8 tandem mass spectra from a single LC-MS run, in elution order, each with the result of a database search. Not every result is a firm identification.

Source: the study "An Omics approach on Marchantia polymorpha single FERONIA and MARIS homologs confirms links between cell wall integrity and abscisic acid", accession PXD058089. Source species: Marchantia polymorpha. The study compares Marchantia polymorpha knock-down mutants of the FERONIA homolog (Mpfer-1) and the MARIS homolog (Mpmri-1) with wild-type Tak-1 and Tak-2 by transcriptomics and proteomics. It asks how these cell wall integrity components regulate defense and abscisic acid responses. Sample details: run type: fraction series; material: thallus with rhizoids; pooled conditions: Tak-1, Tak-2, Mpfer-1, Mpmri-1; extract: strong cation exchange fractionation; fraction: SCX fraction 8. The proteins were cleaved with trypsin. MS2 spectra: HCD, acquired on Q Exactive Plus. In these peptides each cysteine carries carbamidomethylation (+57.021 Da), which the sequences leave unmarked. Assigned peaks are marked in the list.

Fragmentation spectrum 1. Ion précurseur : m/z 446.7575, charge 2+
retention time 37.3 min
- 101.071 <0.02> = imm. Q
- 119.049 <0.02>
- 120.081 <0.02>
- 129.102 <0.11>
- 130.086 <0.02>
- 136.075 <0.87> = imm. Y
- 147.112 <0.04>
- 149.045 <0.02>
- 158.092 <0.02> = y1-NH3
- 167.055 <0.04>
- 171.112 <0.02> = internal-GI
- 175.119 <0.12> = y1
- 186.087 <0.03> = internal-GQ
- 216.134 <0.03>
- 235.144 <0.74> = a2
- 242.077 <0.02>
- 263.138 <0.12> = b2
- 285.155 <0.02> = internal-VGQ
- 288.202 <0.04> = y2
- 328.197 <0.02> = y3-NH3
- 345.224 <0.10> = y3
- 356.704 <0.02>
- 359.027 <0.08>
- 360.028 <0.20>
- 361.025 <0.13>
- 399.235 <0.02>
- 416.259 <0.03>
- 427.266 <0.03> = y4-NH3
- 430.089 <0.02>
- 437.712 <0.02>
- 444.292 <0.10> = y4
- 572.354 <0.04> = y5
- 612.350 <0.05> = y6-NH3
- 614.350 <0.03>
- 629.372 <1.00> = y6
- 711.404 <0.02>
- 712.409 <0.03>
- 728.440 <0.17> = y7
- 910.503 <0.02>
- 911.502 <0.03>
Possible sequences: {"YVGQVGIR via the M+1 peak": 0.99}
Explained intensity: 79%; Bonds covered: 7 of 7

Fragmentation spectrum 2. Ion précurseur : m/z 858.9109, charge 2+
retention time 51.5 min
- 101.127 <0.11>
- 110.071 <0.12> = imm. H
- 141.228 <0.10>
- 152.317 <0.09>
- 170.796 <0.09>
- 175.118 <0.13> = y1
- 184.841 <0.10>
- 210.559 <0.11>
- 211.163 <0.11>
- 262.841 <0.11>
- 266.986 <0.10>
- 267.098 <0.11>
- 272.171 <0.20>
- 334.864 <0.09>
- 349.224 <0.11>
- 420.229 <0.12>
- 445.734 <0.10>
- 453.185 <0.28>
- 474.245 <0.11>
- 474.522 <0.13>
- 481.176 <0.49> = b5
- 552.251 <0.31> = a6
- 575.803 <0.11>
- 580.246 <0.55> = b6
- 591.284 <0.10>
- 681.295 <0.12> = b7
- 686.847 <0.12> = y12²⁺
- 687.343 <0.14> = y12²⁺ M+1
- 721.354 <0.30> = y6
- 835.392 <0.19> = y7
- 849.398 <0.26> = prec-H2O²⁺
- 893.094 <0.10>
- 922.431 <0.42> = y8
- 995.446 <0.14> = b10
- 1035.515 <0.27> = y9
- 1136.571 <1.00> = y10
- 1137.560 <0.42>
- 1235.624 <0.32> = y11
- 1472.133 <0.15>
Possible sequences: {"GGNDHVTLSNPTNFSR via the M+1 peak": 0.99}
Explained intensity: 62%; Bonds covered: 8 of 15

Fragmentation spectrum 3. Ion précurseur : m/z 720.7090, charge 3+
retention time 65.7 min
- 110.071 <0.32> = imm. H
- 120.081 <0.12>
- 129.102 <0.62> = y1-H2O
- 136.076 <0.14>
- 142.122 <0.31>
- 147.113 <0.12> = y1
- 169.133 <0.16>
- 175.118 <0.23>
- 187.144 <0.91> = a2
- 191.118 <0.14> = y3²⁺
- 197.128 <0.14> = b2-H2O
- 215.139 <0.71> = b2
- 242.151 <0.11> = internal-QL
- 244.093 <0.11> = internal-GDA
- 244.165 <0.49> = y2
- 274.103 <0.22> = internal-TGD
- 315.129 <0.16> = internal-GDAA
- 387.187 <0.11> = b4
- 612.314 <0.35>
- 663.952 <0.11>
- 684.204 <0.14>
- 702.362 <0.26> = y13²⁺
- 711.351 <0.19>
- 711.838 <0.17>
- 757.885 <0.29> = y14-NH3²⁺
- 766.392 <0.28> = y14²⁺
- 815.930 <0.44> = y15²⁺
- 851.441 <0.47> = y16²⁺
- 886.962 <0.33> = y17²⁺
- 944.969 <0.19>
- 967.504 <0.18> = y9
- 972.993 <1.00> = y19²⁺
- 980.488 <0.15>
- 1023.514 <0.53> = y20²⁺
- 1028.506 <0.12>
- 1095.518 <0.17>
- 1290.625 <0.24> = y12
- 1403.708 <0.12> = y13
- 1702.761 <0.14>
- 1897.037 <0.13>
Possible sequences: {"LTGDAAVQLGEHGSIESLHPK via the M+1 peak": 0.99}
Explained intensity: 75%; Bonds covered: 12 of 20

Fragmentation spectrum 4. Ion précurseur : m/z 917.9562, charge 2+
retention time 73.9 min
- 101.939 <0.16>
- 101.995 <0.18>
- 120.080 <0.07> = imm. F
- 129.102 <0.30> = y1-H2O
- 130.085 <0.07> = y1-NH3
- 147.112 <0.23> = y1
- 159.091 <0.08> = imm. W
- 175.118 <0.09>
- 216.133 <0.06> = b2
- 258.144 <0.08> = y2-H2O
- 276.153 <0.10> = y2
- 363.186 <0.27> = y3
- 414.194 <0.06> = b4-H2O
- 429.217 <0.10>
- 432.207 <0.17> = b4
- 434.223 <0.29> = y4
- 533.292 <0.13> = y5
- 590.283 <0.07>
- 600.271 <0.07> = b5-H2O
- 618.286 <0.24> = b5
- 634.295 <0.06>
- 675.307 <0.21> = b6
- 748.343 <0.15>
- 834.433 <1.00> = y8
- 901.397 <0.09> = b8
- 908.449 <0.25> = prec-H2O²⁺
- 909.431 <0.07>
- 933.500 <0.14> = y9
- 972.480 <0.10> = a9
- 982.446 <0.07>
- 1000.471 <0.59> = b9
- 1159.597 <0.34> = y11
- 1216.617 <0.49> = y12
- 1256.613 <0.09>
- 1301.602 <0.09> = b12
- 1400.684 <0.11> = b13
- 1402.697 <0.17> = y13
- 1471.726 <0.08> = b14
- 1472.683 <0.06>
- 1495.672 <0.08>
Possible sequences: {"KSSEWGPEVPGFVASEK via the M+1 peak": 0.99}
Explained intensity: 83%; Bonds covered: 11 of 16

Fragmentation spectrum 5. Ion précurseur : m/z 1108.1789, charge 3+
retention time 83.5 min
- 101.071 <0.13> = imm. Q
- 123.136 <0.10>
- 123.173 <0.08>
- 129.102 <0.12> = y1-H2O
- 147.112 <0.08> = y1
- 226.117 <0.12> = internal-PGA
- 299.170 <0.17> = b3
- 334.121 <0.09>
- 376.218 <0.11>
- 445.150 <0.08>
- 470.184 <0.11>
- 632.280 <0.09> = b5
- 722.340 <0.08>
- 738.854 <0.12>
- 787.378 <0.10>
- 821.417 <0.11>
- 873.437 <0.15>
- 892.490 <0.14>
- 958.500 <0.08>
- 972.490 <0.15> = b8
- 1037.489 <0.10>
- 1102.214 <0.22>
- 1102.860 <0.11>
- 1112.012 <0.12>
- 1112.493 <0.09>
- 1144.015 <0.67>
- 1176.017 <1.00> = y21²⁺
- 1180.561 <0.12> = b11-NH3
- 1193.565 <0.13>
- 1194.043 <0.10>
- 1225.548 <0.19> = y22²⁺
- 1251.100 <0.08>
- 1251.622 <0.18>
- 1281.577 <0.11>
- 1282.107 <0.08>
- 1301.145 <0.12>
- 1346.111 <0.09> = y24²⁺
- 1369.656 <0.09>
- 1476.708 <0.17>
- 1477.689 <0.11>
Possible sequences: {"VAQWM[Oxidation]LQVPGATSYM[Dioxidation]GCIGKDEFGQEMIK": 0.20, "VAQWM[Oxidation]LQVPGATSYMGCIGKDEFGQEM[Dioxidation]IK": 0.10, "VAQW[Oxidation]MLQVPGATSYM[Dioxidation]GCIGKDEFGQEMIK": 0.05, "none of these": 0.65}
The site of the modification is ambiguous.

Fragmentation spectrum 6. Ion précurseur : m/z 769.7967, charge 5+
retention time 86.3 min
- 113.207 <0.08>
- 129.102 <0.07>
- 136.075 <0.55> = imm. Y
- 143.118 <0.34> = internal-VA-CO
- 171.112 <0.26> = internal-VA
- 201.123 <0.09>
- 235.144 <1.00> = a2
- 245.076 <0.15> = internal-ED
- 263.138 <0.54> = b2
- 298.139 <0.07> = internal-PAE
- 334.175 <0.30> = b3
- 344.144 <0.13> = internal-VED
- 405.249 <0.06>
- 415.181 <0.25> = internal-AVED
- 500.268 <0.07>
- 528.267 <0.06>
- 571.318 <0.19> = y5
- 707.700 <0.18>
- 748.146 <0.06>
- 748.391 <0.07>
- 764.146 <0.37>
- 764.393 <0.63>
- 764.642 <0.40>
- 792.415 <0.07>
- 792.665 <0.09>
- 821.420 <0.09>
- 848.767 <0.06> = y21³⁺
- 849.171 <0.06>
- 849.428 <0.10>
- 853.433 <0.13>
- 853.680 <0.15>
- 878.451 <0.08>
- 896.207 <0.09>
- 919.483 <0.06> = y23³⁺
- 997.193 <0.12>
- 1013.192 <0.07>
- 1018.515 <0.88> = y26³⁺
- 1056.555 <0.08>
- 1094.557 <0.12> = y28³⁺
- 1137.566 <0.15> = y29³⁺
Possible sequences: {"YVAVEDIPAEIVNKETELEM[Oxidation]QREDLVNKPEAVR via the M+2 peak": 0.80, "none of these": 0.20}

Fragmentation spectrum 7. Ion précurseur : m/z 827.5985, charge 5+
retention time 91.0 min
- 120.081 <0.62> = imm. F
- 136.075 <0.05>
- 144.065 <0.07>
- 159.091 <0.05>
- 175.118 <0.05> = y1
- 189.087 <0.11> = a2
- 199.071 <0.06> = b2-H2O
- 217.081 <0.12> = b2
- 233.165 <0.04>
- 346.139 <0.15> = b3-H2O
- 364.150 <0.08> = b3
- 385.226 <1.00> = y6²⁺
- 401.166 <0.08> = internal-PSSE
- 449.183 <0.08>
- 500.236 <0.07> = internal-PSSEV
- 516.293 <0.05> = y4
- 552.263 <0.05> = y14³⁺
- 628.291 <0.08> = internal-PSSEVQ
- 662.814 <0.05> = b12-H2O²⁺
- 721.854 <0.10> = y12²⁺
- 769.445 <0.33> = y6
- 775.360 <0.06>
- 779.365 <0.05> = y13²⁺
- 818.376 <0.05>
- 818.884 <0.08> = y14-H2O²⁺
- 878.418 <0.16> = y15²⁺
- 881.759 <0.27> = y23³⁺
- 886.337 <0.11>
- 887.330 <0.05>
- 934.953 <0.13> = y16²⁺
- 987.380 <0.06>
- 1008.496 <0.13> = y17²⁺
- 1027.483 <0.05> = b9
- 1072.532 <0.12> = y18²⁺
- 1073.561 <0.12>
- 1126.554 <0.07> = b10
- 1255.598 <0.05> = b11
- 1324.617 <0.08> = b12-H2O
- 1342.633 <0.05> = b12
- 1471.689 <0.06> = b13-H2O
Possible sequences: {"DTFIDANHLVESFPSSEVQFLTPDGEEDKDPRPPFR via the M+2 peak": 0.90}
Explained intensity: 85%; Bonds covered: 17 of 35

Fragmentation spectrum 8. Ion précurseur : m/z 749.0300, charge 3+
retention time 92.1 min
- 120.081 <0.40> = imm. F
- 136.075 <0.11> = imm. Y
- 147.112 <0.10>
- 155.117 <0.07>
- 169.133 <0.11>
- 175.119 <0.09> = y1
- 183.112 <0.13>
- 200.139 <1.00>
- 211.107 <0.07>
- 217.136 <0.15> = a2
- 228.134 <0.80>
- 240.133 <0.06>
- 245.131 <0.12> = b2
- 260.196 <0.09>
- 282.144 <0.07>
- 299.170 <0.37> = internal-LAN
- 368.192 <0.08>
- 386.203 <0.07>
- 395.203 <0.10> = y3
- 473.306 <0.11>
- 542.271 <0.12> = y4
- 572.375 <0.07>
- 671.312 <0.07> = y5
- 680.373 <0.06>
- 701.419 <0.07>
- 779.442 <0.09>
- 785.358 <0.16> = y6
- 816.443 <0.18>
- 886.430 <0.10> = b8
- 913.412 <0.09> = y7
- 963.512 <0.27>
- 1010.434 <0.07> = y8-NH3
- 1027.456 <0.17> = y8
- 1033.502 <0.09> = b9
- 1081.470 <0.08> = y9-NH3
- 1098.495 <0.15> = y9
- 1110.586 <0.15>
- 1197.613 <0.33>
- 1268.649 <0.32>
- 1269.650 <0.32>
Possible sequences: {"LMVEQVDAFLANQNEFGYR via the M+1 peak": 0.99}
Explained intensity: 34%; Bonds covered: 11 of 18